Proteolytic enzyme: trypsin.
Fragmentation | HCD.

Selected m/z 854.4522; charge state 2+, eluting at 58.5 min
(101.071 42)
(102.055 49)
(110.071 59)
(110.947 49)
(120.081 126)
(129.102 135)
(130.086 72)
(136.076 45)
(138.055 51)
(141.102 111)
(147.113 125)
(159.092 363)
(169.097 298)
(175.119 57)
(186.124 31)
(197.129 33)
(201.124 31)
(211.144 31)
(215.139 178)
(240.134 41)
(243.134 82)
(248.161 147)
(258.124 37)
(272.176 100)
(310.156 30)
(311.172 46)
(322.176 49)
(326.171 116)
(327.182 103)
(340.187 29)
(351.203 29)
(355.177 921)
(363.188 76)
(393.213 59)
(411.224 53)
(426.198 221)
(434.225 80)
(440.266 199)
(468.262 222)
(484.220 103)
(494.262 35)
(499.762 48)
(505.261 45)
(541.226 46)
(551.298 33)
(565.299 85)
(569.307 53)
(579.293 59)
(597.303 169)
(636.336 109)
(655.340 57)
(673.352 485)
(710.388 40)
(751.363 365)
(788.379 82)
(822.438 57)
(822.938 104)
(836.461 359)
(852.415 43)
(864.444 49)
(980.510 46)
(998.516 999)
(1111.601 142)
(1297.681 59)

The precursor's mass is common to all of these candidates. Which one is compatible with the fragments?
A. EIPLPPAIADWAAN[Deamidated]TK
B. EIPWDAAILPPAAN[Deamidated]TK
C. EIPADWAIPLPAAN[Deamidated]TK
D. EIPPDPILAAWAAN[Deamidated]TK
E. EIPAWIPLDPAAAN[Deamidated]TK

EIPAWIPLDPAAAN[Deamidated]TK (E).

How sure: 0.99
Fragment assignments:
- 998.52: y10
- 355.18: internal-PAW
- 673.35: y7
- 159.09: immonium W
- 169.10: internal-PA
- 468.26: internal-IPAW
- 426.20: internal-PAAAN[Deamidated]
- 215.14: a2
- 597.30: b5
- 248.16: y2
- 1111.60: y11
- 129.10: y1-H2O
- 147.11: y1
- 326.17: internal-PLD
- 141.10: internal-PA-CO
- 565.30: internal-PLDPAA
- 243.13: b2
- 788.38: y8
- 434.23: y4
- 363.19: y3
- 130.09: y1-NH3
- 393.21: b4-H2O
- 1297.68: y12
- 579.29: b5-H2O
- 655.34: y7-H2O
- 569.31: a5
- 411.22: b4
- 322.18: b3-H2O
- 102.06: a1
- 499.76: y10++
- 311.17: internal-PAAA
- 980.51: y10-H2O
- 505.26: y5
- 240.13: internal-PAA
- 710.39: b6
- 258.12: internal-AW
- 494.26: internal-PLDPA
- 211.14: internal-IP
- 340.19: b3